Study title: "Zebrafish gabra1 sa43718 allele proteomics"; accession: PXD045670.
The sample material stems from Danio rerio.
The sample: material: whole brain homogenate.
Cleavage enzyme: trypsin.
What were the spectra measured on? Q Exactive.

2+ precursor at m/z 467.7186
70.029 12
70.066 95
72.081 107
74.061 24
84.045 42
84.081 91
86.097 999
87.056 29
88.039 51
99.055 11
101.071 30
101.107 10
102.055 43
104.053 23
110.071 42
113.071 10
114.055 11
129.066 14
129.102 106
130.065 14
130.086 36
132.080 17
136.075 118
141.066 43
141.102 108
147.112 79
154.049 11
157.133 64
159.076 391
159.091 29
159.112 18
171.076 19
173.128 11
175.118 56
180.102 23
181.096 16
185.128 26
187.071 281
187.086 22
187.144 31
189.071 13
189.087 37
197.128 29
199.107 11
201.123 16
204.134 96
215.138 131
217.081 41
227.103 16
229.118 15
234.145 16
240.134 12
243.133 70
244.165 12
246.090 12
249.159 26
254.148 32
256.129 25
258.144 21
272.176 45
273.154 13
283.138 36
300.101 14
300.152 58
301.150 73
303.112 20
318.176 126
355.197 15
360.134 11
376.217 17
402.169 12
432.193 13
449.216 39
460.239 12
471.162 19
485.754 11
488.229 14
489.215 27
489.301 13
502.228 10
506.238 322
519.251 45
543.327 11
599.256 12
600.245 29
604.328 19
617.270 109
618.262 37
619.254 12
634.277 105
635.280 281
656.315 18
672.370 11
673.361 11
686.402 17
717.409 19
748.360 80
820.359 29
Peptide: DALEGMNGK, 0.99
Modifications: none; Chemical formula: C37H63N11O15S; Calculated mass: 933.4226 Da; Share of listed intensity explained: 66%; Protein: Cold-inducible RNA-binding protein A (cirbpa, Q566W6); Species: Danio rerio
Peak assignments: 147.112 = y1, 204.134 = y2, 318.176 = y3, 449.216 = y4, 506.238 = y5, 635.280 = y6, 748.360 = y7, 187.071 = b2, 300.152 = b3, 129.102 = y1-H2O, 130.086 = y1-NH3, 301.150 = y3-NH3, 432.193 = y4-NH3, 489.215 = y5-NH3, 88.039 = a1, 159.076 = a2, 157.133 = int AL-CO, 185.128 = int AL, 189.071 = int GM, 215.138 = int LE-CO, 243.133 = int LE, 246.090 = int MN, 303.112 = int GMN, 360.134 = int GMNG, 84.045 = immonium E-H2O, 84.081 = immonium K-NH3, 86.097 = immonium L/I, 87.056 = immonium N, 101.107 = immonium K, 102.055 = immonium E, 104.053 = immonium M